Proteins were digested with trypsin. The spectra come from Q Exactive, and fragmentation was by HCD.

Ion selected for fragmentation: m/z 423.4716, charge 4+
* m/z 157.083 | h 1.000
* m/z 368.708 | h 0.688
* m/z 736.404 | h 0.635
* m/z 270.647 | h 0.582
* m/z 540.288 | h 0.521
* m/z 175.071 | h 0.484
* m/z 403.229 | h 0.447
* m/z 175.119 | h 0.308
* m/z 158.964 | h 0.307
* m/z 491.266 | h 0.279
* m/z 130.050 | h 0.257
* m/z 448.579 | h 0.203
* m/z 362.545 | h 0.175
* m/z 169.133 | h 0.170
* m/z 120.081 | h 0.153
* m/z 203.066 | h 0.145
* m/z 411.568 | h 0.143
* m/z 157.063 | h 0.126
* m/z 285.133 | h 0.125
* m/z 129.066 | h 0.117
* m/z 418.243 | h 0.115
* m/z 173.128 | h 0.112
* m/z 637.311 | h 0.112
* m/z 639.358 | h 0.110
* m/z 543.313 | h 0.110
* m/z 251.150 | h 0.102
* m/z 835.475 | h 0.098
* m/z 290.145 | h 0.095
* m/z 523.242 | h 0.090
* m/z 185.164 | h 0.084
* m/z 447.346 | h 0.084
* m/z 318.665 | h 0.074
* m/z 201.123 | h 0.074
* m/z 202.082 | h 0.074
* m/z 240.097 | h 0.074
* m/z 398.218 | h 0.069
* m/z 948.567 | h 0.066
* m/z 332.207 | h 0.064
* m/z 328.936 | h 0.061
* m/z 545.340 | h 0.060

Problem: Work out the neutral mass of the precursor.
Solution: 1689.857 Da, obtained as 4 × (m/z − 1.00728).

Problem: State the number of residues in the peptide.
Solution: 14 residues in total.

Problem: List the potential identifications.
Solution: DSQQFHLVPVHLDR (99%)

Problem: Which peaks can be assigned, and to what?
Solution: y1 = 175.12, y2 = 290.15, y3 = 403.23, y4 = 540.29, y4^2+ = 270.65, y5 = 639.36, y6 = 736.40, y6^2+ = 368.71, y7 = 835.48, y7^2+ = 418.24, y8 = 948.57, y9^2+ = 543.31, y9^3+ = 362.55, y10^3+ = 411.57, b2 = 203.07, a2 = 175.07, int(HL) = 251.15, int(FH) = 285.13, int(FHL) = 398.22, immonium F = 120.08

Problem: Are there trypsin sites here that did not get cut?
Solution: None were missed.

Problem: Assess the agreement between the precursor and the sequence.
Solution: That is an error of -0.8 ppm, since the calculated m/z is 423.4720.